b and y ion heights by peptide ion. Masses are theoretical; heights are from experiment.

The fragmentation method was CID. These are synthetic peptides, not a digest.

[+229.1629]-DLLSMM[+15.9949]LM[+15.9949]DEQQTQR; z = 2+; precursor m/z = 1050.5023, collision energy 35
345.197	14	b1
458.281	14	b2
571.365	29	b3
658.397	14	b4
660.342	29	y5
789.385	100	y6
904.412	14	y7
936.473	14	b6
1311.567	43	y10
1529.639	14	y12

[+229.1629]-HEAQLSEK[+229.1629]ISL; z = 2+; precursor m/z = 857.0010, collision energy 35
367.229	15	b1
496.272	22	b2
567.309	13	b3
689.476	17	y4
691.396	59	b8(2+)
695.367	24	b4
747.938	87	b9(2+)
791.454	100	b10(2+)
808.451	17	b5
818.518	9	y5
895.484	4	b6
905.551	26	y6
1018.635	17	y7
1024.526	13	b7
1146.693	11	y8
1217.730	33	y9
1346.773	20	y10

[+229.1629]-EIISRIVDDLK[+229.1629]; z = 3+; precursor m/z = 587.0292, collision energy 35
359.213	7	b1
360.210	1	y4(2+)
376.276	23	y1
414.761	15	b5(2+)
471.303	6	b6(2+)
472.297	15	b2
489.360	63	y2
520.837	9	b7(2+)
544.337	4	y7(2+)
578.350	46	b8(2+)
604.387	45	y3
635.864	100	b9(2+)
644.395	5	y9(2+)
672.413	3	b4
692.406	5	b10(2+)
700.937	19	y10(2+)
719.414	14	y4
818.482	6	y5
931.566	5	y6
1155.693	2	b8
1270.720	1	b9

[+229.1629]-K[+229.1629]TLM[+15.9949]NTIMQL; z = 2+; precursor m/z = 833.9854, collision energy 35
260.160	2	y2
391.201	4	y3
582.347	16	b6(2+)
587.428	6	b1
605.333	2	y5
638.889	41	b7(2+)
688.476	4	b2
704.409	53	b8(2+)
719.376	4	y6
768.438	100	b9(2+)
1163.686	2	b6
1276.770	8	b7
1407.810	6	b8

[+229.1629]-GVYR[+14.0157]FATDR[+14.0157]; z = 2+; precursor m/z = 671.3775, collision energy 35
189.135	5	y1
287.192	2	b1
304.162	1	y2
360.224	1	b4(2+)
386.260	3	b2
476.246	1	y4
519.800	2	b7(2+)
528.285	4	y8(2+)
549.323	4	b3
577.314	72	b8(2+)
623.315	5	y5
719.440	3	b4
1038.593	2	b7
1055.563	2	y8
1153.620	100	b8

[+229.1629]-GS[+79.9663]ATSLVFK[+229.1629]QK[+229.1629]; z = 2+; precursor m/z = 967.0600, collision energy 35
287.192	2	b1
376.276	20	y1
454.190	6	b2
504.334	10	y2
554.368	1	y5(2+)
610.910	2	y6(2+)
626.275	2	b4
654.426	5	y7(2+)
704.950	4	y8(2+)
715.396	25	b9(2+)
740.469	13	y9(2+)
779.426	100	b10(2+)
823.968	8	y10(2+)
826.391	5	b6
861.592	26	y3
925.459	20	b7
1008.661	43	y4
1072.528	6	b8
1107.729	22	y5
1220.813	15	y6
1307.845	18	y7
1408.893	11	y8
1429.786	4	b9
1479.930	23	y9
1557.844	7	b10

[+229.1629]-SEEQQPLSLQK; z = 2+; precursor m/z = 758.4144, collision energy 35
275.171	3	y2
317.202	2	b1
388.255	5	y3
407.245	1	y7(2+)
446.245	7	b2
475.287	13	y4
575.287	13	b3
588.372	2	y5
685.424	31	y6
703.346	17	b4
813.483	6	y7
831.405	100	b5
928.457	4	b6
941.541	3	y8
1041.541	30	b7
1070.584	4	y9
1128.573	15	b8
1199.627	2	y10
1241.657	12	b9
1369.716	9	b10

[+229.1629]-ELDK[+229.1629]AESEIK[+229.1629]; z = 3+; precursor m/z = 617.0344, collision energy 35
359.213	10	b1
376.276	17	y1
472.297	13	b2
489.360	21	y2
508.313	13	b5(2+)
572.834	46	b6(2+)
587.324	60	b3
631.890	100	y7(2+)
680.872	42	b8(2+)
689.403	9	y8(2+)
705.434	26	y4
737.414	17	b9(2+)
745.945	32	y9(2+)
834.477	9	y5
905.514	7	y6
1015.619	1	b5
1144.661	1	b6
1360.736	1	b8

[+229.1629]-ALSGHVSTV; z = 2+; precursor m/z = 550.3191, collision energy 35
219.134	2	y2
301.207	1	b1
306.166	2	y3
348.206	100	b5(2+)
397.740	79	b6(2+)
405.234	2	y4
414.291	3	b2
441.256	56	b7(2+)
491.780	20	b8(2+)
501.323	10	b3
558.345	10	b4
695.404	28	b5
794.472	17	b6
881.504	2	b7

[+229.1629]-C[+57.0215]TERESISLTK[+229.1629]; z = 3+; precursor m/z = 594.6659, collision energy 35
188.642	5	y1(2+)
339.223	2	y4(2+)
376.276	56	y1
388.700	21	b4(2+)
390.201	12	b1
395.765	2	y5(2+)
439.281	19	y6(2+)
453.221	26	b5(2+)
477.323	93	y2
491.249	16	b2
496.737	33	b6(2+)
553.279	23	b7(2+)
581.853	86	y8(2+)
590.407	19	y3
620.291	42	b3
646.375	9	y9(2+)
653.337	35	b9(2+)
677.440	100	y4
696.898	35	y10(2+)
703.861	26	b10(2+)
790.524	28	y5
877.556	21	y6
905.435	5	b5
992.467	2	b6
1006.598	16	y7
1105.551	5	b7
1192.583	5	b8
1305.667	2	b9

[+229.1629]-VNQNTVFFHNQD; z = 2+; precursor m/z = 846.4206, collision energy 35
329.239	5	b1
376.146	7	y3
443.282	8	b2
513.205	29	y4
571.340	6	b3
625.283	3	y10(2+)
658.851	54	b9(2+)
660.274	25	y5
682.305	1	y11(2+)
685.383	16	b4
715.873	71	b10(2+)
779.902	77	b11(2+)
786.431	26	b5
807.342	39	y6
885.499	77	b6
906.410	5	y7
1007.458	3	y8
1032.568	89	b7
1121.501	3	y9
1179.636	100	b8
1316.695	19	b9
1363.603	5	y11
1430.738	1	b10

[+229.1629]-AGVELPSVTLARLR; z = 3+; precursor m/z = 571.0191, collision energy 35
175.119	9	y1
288.203	7	y2
301.207	9	b1
314.716	6	y5(2+)
358.229	7	b2
365.240	9	y6(2+)
414.774	9	y7(2+)
444.304	7	y3
457.297	23	b3
458.290	23	y8(2+)
506.817	76	y9(2+)
515.341	22	y4
563.359	52	y10(2+)
586.340	94	b4
627.880	7	y11(2+)
628.425	16	y5
677.414	8	y12(2+)
699.424	100	b5
705.925	43	y13(2+)
712.427	95	b12(2+)
729.473	20	y6
768.969	74	b13(2+)
828.541	5	y7
883.509	11	b7
915.573	3	y8
982.577	3	b8
1012.626	7	y9
1083.625	1	b9